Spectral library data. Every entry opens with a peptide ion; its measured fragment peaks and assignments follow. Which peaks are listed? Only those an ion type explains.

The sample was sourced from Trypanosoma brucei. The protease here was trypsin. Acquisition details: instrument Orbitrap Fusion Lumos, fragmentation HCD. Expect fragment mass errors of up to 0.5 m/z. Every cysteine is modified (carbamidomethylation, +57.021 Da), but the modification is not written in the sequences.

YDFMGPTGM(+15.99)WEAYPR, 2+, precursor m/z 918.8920
159.08	245 imm. W
175.10	315 y(1)
251.14	301 a(2)
272.16	773 y(2)
279.07	1000 b(2)
426.17	650 b(3)
435.22	308 y(3)
506.30	352 y(4)
612.51	463 y(10)++
635.39	377 y(5)
641.03	270 y(11)++
821.42	378 y(6)
1025.52	408 y(8)
1126.60	225 y(9)
1223.63	530 y(10)
1224.62	275 y(10) 13C
1280.67	835 y(11)
1281.66	469 y(11) 13C
ID confidence: 99%

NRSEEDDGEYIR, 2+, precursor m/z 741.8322
136.08	502 imm. Y
158.06	238 y(1)-NH3
175.10	769 y(1)
254.17	330 b(2)-NH3
451.27	336 y(3)
637.40	1000 y(5)
638.39	499 y(5) 13C
731.31	485 b(6)
752.41	547 y(6)
753.46	251 y(6) 13C
846.38	793 b(7)
847.35	307 b(7) 13C
867.48	230 y(7)
1032.41	519 b(9)
1033.53	265 b(9) 13C
1125.60	469 y(9)
1212.56	362 y(10)
1213.56	327 y(10) 13C
ID confidence: 99%